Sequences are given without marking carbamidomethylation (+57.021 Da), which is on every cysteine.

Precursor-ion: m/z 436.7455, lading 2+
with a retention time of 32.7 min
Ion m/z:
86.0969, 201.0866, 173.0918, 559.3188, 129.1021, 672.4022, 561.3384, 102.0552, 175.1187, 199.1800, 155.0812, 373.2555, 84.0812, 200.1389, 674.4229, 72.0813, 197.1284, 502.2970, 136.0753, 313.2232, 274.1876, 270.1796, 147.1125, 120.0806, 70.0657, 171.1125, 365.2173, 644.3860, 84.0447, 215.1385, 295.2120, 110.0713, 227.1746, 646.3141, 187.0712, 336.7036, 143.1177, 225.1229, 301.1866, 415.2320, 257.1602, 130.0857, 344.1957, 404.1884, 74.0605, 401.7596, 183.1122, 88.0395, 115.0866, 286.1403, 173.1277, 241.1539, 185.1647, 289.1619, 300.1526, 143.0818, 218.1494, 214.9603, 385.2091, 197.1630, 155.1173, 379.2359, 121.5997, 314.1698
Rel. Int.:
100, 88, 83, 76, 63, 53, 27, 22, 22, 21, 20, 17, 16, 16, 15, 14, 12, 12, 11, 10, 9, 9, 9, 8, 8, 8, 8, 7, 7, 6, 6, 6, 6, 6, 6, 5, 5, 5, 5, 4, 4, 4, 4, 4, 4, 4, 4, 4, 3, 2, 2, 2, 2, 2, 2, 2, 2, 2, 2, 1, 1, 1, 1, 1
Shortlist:
1. AELGEVVR: firm
Modified residues: none
Theoretical neutral mass: 871.4763 Da
Precursor mass error: +0.1 ppm
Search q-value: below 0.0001
Neutral mass: 871.476 Da
Peaks accounted for: 175.1187 y(1), 274.1876 y(2), 373.2555 y(3), 502.2970 y(4), 559.3188 y(5), 672.4022 y(6), 336.7036 y(6)^2+, 201.0866 b(2), 314.1698 b(3), 257.1602 y(2)-NH3, 173.0918 a(2), 143.1177 internal LG-CO, 171.1125 internal LG, 187.0712 internal GE, 286.1403 internal GEV, 300.1526 internal ELG, 385.2091 internal GEVV, 72.0813 imm(V), 84.0447 imm(E-H2O), 86.0969 imm(L/I), 102.0552 imm(E)
Likely also present: AKLPVFAK (2+), giving 147.1125 y(1), 200.1389 b(2), 218.1494 y(2), 313.2232 b(3), 365.2173 y(3), 561.3384 y(5), 674.4229 y(6)

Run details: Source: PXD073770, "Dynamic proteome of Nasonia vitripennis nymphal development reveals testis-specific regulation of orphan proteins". The specimen is from Nasonia vitripennis. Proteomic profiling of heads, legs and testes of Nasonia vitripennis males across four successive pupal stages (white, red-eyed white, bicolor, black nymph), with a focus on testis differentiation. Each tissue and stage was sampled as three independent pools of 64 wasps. The protein sample was treated with trypsin for digestion. The peptides were measured on Q Exactive HF.